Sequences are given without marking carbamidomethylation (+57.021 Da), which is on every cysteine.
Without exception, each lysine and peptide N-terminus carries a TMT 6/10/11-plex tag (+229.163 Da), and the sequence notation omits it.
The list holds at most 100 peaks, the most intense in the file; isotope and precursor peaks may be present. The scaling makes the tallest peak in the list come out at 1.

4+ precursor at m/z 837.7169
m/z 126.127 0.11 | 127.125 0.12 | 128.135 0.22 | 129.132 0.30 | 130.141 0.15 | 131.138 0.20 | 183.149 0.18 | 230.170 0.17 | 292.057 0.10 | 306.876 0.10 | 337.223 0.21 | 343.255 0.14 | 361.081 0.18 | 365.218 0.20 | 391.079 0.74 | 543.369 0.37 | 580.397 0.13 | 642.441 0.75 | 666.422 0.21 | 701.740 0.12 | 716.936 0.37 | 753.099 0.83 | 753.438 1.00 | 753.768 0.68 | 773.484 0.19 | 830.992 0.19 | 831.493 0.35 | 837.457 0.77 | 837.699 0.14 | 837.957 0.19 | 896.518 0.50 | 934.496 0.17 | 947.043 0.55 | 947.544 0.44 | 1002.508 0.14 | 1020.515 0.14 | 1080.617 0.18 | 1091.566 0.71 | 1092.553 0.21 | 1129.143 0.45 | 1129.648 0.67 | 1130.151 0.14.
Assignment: LSLVCDSAP[Oxidation]GPITMDLTGDLEALKK
Certainty: 70%
Could also be: LSLVCDSAPGPITM[Oxidation]DLTGDLEALKK, 25%
Protein: Rho GDP-dissociation inhibitor 2 (Arhgdib, Q61599) | Residues: 71-95 | Taxon: Mus musculus
Peak annotations for the first candidate:
126.127: reporter
127.125: reporter
128.135: reporter
129.132: reporter
130.141: reporter
131.138: reporter
230.170: tag ion
343.255: b1
543.369: b3
580.397: y6(2+)
642.441: b4
666.422: y8(2+)
701.740: y15(3+)
716.936: y9(2+)
773.484: y10(2+)
830.992: y11(2+)
831.493: y11(2+)+i
896.518: y12(2+)
947.043: y13(2+)
947.544: y13(2+)+i
1080.617: y16(2+)

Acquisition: Sample species: Mus musculus. Recorded for this sample: material: bone marrow myeloid progenitor cells (Lineage- Sca1- Kit+); genotypes mixed: control (Elp3 floxed) and Elp3-deficient (Elp3 floxed vav-iCre), 3 each. Protein digestion was performed with trypsin. The peptides were measured on Q Exactive.